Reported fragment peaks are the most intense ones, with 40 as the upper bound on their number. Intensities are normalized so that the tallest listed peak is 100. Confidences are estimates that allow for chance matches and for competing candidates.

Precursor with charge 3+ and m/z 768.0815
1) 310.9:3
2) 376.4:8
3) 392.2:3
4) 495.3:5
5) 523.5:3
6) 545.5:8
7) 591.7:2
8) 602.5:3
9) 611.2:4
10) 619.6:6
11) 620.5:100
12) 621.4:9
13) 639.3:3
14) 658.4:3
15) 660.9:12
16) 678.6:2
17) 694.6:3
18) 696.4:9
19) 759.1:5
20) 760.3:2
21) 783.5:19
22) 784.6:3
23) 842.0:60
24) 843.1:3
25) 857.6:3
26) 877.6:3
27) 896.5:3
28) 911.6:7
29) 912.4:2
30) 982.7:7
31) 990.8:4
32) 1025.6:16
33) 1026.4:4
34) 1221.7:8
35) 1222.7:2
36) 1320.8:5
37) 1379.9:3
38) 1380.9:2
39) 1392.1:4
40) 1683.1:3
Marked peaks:
376.4 → y1 +K(+229.16)
523.5 → y2 +F
620.5 → y3 +P
310.9 → y3^2+
783.5 → y4 +Y
911.6 → y5 +Q
982.7 → y6 +A
694.6 → b4
896.5 → b6 +N(+0.98)S
1025.6 → b7 +E
1221.7 → b9 +PV
1320.8 → b10 +V
660.9 → b10^2+
696.4 → b11^2+ +A
1683.1 → b13 +QY
842.0 → b13^2+
621.4 → y3 13C
784.6 → y4 13C
912.4 → y5 13C
1026.4 → b7 13C
1222.7 → b9 13C
Interpretation: (+229.16)-STYLN(+0.98)SEPVVAQYPFK(+229.16)
How sure: 95%
Lower-ranked matches: none
Modified residues: a TMT 6/10/11-plex tag on the N-terminus, deamidation on N5 and a TMT 6/10/11-plex tag on K16; Elemental formula: C102[13C]8H166N20[15N]2O31; Share of listed intensity explained: 81%; Backbone bonds with an ion: 10 of 15; Protein: Titin (Ttn, A2ASS6); Position in protein: 24113-24128; Species: Mus musculus; Measured neutral mass: 2301.223 Da; Stretches of unproven order: S1-L4, N5-S6, P8-V9

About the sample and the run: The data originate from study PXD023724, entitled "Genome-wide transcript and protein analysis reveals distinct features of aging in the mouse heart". Taxonomy: Mus musculus. Sample conditions: strain: Diversity Outbred; material: heart; mixed in run: 10 mice of ages 6, 12 and 18 months, both sexes. The enzyme used for digestion was trypsin. Instrument: Orbitrap Fusion (fragmentation by CID). Expect fragment mass errors of up to 0.5 m/z.